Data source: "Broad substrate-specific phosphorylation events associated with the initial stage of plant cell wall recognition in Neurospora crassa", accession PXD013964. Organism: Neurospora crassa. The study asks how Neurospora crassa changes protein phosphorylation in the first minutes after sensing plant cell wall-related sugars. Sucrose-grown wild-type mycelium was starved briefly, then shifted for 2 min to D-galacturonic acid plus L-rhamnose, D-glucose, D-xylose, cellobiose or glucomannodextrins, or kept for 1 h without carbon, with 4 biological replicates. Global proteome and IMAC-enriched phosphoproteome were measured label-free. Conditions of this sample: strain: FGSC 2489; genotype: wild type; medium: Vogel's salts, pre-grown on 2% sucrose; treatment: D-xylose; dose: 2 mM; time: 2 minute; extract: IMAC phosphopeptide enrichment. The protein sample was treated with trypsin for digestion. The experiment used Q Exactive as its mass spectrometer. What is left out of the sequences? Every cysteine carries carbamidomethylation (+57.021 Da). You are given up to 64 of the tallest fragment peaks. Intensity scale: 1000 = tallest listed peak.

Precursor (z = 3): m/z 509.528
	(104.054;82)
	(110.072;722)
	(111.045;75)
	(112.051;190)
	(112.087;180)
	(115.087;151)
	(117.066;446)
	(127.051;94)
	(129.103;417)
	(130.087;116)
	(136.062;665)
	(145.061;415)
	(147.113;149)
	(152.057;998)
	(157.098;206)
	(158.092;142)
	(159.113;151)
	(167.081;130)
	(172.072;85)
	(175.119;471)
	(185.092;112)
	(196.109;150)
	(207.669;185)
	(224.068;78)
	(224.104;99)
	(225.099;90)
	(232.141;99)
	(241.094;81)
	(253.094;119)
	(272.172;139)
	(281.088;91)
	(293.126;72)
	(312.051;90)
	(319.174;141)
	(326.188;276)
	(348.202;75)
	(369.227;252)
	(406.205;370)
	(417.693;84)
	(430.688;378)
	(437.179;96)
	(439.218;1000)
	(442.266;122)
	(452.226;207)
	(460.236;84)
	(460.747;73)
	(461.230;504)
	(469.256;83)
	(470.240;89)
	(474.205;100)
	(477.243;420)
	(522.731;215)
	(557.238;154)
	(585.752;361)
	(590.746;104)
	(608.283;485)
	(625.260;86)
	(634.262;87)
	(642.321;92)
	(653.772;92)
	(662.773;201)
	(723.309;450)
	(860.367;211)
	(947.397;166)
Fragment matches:
175.12  y1
232.14  y2
319.17  y3
406.21  y4
477.24  y5
608.28  y6
723.31  y7
860.37  y8
430.69  y8(2+)
947.40  y9
474.21  y9(2+)
522.73  y10(2+)
145.06  b2
158.09  y1-NH3
557.24  y11-H3PO4(2+)
585.75  y12-H3PO4(2+)
127.05  b2-H2O
241.09  b3-H2O
117.07  a2
157.10  int PS-CO
167.08  int PS-H2O
172.07  int GN
185.09  int PS
225.10  int SH
253.09  int HD
437.18  int PSHD
104.05  imm(M)
110.07  imm(H)
112.09  imm(R-NH3)
Proposed peptide: SGNGS(ph)PSHDMASSGR, probability 99%
Chemical formula: C54H88N21O27PS
Matched intensity: 49%
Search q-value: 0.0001
From protein: RNA binding protein Jsn1 (NCU06199, Q7SBC4)
Residues: 59-73
Taxon: Neurospora crassa
Order taken from the database: S1-G2, N3-S5